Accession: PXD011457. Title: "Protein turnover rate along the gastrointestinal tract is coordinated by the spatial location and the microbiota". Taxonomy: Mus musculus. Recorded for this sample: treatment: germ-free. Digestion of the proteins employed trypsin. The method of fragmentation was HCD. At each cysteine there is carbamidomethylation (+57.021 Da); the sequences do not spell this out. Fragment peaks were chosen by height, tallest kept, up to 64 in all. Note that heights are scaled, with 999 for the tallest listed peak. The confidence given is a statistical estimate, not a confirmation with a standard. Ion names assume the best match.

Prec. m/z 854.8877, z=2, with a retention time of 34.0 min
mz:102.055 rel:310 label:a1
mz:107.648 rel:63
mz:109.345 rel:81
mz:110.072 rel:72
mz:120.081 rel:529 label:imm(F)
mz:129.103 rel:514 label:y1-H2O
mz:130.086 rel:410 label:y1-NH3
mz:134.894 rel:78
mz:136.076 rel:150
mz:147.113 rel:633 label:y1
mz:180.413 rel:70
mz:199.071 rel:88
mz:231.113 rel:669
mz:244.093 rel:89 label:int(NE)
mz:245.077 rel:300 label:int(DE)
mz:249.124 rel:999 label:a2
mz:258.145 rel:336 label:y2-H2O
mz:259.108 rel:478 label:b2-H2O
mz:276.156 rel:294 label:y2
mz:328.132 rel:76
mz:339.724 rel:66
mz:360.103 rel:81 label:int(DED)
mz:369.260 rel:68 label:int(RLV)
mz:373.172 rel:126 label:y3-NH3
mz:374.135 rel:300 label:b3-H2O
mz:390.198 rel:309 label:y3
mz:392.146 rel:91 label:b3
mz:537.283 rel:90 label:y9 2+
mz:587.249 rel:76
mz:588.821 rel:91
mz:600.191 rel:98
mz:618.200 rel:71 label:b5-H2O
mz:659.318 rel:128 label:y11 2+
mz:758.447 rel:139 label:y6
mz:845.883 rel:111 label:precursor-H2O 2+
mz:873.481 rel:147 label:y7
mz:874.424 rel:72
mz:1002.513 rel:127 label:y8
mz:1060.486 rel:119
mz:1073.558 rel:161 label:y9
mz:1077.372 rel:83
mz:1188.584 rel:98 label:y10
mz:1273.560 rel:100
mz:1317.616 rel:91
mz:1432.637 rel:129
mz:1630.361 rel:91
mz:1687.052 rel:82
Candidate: EFDEDAEDRLVNEK
Posterior probability: 0.99
Elemental formula: C71H109N19O30 | Precursor error: +1.2 ppm | Explained intensity: 74% | Cleavages seen: 9 of 13 | From protein: Septin-9 (Septin9, Q80UG5)